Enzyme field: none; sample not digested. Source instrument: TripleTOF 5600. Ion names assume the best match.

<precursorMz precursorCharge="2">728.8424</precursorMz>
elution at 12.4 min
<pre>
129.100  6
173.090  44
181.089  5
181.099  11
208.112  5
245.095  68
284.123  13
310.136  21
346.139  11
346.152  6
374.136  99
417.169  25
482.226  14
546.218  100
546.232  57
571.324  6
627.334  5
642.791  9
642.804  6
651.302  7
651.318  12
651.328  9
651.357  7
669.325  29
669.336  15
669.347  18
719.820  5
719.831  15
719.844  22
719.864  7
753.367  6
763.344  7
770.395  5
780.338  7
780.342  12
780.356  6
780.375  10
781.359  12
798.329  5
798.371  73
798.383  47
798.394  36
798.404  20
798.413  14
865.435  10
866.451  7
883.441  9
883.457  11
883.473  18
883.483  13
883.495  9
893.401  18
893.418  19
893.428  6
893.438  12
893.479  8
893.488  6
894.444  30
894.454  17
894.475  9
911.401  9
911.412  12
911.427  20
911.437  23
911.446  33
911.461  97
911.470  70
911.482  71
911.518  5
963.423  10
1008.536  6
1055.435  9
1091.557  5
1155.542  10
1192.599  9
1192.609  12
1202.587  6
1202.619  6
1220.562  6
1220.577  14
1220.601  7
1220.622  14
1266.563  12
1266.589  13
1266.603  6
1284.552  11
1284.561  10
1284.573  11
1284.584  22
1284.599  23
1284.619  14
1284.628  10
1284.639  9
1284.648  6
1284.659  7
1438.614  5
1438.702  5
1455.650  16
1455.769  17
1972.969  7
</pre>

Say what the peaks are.
173.09 y2, 208.11 b2-H2O, 284.12 y3-H2O, 374.14 int. PM[+15.9949]E, 482.23 y5-CH4SO, 546.22 y5, 642.80 b11++, 651.32 b6-H2O, 669.34 b6, 719.83 precursor-H2O++, 780.36 b7-H2O, 781.36 b7-NH3, 798.37 b7, 883.46 a8, 893.44 b8-H2O, 894.44 b8-NH3, 911.46 b8, 1008.54 b9, 1091.56 b10-CH4SO, 1155.54 b10, 1220.58 b11-CH4SO, 1266.59 b11-H2O, 1284.58 b11

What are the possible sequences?
1. QPRTADEIPM[+15.9949]EPG (99%)

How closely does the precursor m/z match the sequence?
The mass error is +2.6 ppm, as the calculated m/z is 728.8405.